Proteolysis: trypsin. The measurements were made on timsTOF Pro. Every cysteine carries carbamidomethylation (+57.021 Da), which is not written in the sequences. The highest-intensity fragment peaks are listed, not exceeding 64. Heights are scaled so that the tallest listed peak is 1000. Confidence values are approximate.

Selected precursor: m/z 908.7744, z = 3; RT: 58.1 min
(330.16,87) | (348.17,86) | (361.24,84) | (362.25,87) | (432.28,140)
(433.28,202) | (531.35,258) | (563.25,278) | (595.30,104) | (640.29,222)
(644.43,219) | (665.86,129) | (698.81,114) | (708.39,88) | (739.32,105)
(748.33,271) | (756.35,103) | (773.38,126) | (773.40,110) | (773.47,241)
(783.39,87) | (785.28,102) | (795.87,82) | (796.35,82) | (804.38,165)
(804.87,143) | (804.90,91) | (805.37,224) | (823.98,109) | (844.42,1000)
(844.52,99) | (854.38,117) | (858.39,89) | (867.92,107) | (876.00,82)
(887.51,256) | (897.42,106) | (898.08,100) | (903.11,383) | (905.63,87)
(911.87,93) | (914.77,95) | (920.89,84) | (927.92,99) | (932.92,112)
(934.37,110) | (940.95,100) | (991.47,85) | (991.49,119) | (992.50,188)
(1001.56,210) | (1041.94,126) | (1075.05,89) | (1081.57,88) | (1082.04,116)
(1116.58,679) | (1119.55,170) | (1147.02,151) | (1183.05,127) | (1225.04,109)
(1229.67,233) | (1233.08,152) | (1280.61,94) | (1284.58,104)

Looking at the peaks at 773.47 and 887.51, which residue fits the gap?
The residue matching the gap of 114.04 is asparagine (N), residue mass 114.04.

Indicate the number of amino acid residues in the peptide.
Its length is 23 residues.

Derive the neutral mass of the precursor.
The neutral mass is 2723.301 Da, from (m/z − 1.00728) × 3.

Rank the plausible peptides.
{"RENYPLAFQCDTLDNNEIVATIK": "confident, 99%"}

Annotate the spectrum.
361.24 = y3, 432.28 = y4, 531.35 = y5, 644.43 = y6, 773.47 = y7, 887.51 = y8, 1001.56 = y9, 1116.58 = y10, 1229.67 = y11, 665.86 = y12(2+), 940.95 = y16(2+), 1284.58 = y22(2+), 563.25 = b4, 773.38 = b6, 844.42 = b7, 991.49 = b8, 1119.55 = b9, 640.29 = b10(2+), 748.33 = b12(2+), 804.87 = b13(2+), 1147.02 = b19(2+), 1233.08 = b21(2+), 858.39 = y15-18(2+), 756.35 = b6-17, 739.32 = b12-18(2+), 795.87 = b13-18(2+), 796.35 = b13-17(2+), 1280.61 = b22-18(2+), 903.11 = parent-17(3+), 330.16 = internal-DTL, 805.37 = b13(2+)+i